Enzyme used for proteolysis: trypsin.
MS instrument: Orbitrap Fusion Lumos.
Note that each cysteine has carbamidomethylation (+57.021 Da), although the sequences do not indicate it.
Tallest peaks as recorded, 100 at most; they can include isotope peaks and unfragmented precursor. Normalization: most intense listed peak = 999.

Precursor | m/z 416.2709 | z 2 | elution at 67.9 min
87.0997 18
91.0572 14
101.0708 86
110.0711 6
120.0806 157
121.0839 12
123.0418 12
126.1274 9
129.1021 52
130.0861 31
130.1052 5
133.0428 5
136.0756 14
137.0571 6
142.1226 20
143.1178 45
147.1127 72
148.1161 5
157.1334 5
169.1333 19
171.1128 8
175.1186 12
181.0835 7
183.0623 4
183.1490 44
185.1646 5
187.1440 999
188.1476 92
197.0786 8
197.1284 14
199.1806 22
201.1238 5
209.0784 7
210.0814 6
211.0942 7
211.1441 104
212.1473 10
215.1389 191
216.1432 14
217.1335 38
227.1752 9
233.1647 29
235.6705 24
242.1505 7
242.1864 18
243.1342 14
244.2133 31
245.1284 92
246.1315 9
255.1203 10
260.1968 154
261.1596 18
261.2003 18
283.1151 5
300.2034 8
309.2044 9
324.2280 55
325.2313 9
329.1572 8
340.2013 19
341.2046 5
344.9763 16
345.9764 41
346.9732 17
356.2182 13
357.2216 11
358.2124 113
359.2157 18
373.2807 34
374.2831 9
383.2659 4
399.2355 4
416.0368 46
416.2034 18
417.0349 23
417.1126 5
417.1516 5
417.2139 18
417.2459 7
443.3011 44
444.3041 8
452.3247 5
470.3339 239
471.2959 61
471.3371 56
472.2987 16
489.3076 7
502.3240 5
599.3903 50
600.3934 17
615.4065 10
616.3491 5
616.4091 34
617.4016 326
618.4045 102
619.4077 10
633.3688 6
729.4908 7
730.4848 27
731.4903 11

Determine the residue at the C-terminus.
Lysine, i.e. K.

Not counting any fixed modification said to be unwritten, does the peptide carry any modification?
No modifications to list.

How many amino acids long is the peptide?
The peptide is 7 residues long.

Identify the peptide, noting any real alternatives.
TLFPIIK
Reliability: firm, 99%
Other possibilities: none

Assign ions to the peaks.
  120.0806 immonium F
  121.0839 immonium F iso1
  129.1021 y1-H2O
  130.0861 y1-NH3
  130.1052 y1-H2O iso1
  147.1127 y1
  148.1161 y1 iso1
  183.1490 PI-CO internal
  187.1440 a2
  188.1476 a2 iso1
  197.1284 b2-H2O
  199.1806 II-CO internal
  211.1441 PI internal
  212.1473 PI internal iso1
  215.1389 b2
  216.1432 b2 iso1
  217.1335 FP-CO internal
  227.1752 II internal
  233.1647 LF-CO internal
  235.6705 y4++
  242.1864 y2-H2O
  245.1284 FP internal
  246.1315 FP internal iso1
  260.1968 y2
  261.1596 LF internal
  261.2003 y2 iso1
  309.2044 y5++
  324.2280 PII internal
  325.2313 PII internal iso1
  358.2124 LFP internal
  359.2157 LFP internal iso1
  373.2807 y3
  374.2831 y3 iso1
  452.3247 y4-H2O
  470.3339 y4
  471.2959 LFPI internal
  471.3371 y4 iso1
  472.2987 LFPI internal iso1
  617.4016 y5
  618.4045 y5 iso1
  619.4077 y5 iso2
  730.4848 y6
  731.4903 y6 iso1